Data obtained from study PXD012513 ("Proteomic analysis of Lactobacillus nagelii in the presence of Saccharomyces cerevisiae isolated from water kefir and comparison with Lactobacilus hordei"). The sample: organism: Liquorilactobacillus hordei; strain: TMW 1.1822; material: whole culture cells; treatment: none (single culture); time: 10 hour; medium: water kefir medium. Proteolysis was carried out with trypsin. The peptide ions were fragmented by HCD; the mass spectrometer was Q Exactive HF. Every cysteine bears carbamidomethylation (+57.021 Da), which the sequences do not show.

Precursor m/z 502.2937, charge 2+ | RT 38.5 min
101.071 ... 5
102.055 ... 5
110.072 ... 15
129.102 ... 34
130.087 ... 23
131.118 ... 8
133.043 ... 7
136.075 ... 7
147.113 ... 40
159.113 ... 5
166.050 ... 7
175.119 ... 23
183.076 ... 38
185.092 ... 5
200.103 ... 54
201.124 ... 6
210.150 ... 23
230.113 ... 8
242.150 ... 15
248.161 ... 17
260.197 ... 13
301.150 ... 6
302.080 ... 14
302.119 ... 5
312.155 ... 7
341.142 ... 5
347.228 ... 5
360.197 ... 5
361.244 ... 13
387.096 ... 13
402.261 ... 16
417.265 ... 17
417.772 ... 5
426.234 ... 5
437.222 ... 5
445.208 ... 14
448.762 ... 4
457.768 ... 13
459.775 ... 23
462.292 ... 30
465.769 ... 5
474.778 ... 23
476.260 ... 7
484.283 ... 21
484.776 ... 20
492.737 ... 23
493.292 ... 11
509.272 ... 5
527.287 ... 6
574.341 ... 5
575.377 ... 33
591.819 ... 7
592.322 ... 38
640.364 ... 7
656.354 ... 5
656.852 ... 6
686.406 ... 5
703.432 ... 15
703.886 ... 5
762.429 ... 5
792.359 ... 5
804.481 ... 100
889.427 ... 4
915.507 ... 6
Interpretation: AQTQITTIK
Probability correct: 99%
Molecular formula: C43H78N12O15
Calculated monoisotopic mass: 1002.5710 Da
Mass error: +1.9 ppm
Intensity explained: 50%
Bonds covered: 7 of 8
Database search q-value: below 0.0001
Precursor neutral mass: 1002.573 Da
Order not shown by the fragments: A1-Q2
Annotated peaks: 147.113 [y1 +K] | 260.197 [y2 +I] | 361.244 [y3 +T] | 462.292 [y4 +T] | 575.377 [y5 +I] | 703.432 [y6 +Q] | 804.481 [y7 +T] | 200.103 [b2 +AQ] | 301.150 [b3 +T] | 129.102 [y1-H2O] | 130.087 [y1-NH3] | 686.406 [y6-NH3] | 915.507 [y8-NH3] | 457.768 [y8-H2O(2+)] | 183.076 [b2-NH3] | 493.292 [prec-H2O(2+)] | 230.113 [QT internal] | 242.150 [QI internal] | 101.071 [immonium Q]